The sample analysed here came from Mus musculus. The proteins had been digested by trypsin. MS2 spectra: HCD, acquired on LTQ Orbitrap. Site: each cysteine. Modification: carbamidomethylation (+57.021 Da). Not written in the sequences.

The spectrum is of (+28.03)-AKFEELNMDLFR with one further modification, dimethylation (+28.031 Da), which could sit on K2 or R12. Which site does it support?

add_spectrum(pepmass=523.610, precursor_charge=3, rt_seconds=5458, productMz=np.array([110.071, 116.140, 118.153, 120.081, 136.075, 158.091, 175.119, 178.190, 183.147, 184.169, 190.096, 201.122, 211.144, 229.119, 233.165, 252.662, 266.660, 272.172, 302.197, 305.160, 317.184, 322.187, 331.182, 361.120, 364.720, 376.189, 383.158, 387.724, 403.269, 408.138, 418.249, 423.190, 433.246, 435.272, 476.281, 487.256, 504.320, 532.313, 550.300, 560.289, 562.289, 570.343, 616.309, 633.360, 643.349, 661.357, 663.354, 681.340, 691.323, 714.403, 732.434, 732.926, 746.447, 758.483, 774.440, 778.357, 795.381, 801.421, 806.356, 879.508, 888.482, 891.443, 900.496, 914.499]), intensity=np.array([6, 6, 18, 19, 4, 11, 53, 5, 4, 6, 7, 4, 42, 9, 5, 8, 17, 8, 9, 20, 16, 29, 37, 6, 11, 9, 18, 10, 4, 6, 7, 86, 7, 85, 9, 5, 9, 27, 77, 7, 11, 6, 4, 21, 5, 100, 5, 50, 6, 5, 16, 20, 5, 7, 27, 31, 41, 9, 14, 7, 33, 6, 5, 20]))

Take y3 at 435.272, y4 at 550.300 and b5 at 661.357: this evidence fits K2 and not R12. Site assignment: K2 ((+28.03)-AK(+28.03)FEELNMDLFR).

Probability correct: 90%
Peak labels: 120.081 (Imm-F) | 158.091 (y1-NH3) | 175.119 (y1) | 201.122 (DL-CO internal) | 229.119 (DL internal) | 266.660 (b4^2) | 305.160 (y2-NH3) | 322.187 (y2) | 331.182 (b5^2) | 361.120 (NMD internal) | 376.189 (DLF internal) | 387.724 (b6^2) | 403.269 (b3) | 418.249 (y3-NH3) | 433.246 (K(+28.03)FE internal) | 435.272 (y3) | 504.320 (a4) | 532.313 (b4) | 550.300 (y4) | 562.289 (K(+28.03)FEE internal) | 633.360 (a5) | 643.349 (b5-H2O) | 661.357 (b5) | 681.340 (y5) | 746.447 (a6) | 774.440 (b6) | 778.357 (y6-NH3) | 795.381 (y6) | 888.482 (b7) | 891.443 (y7-NH3)